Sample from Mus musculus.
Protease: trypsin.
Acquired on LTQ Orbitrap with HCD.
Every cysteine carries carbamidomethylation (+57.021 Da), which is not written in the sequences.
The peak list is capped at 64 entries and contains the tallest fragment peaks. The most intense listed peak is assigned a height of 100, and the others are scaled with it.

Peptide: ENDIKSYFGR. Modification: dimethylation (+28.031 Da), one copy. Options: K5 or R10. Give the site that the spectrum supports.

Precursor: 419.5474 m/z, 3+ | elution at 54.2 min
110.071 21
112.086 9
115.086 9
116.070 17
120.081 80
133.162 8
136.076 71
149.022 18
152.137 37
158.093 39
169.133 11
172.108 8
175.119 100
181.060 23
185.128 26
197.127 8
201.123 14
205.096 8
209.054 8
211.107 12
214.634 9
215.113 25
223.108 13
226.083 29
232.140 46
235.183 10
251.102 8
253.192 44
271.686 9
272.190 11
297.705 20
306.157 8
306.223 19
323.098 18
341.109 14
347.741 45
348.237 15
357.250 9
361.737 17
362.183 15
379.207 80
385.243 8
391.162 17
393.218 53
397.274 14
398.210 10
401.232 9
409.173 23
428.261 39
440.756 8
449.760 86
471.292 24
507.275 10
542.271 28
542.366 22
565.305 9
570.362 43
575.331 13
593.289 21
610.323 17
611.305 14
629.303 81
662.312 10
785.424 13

Position of the modification: K5. Written out: ENDIK(+28.03)SYFGR. Modification at K5 explains y1 at 175.119, y3 at 379.207 and y5 at 629.303; modification at R10 does not.

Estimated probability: 90%
Assignments: imm. R-NH3 112.086, imm. F 120.081, imm. Y 136.076, y1-NH3 158.093, y1 175.119, int FG 205.096, y2-NH3 215.113, int SY-CO 223.108, b2-H2O 226.083, y2 232.140, int SY 251.102, b5-NH3++ 306.157, b3-H2O 341.109, int IK(+28.03)S 357.250, y3-NH3 362.183, y3 379.207, int DIK(+28.03) 385.243, y6++ 393.218, y7-H2O++ 440.756, y7++ 449.760, y8++ 507.275, y4 542.271, b5-H2O 610.323, b5-NH3 611.305, y5 629.303, y6 785.424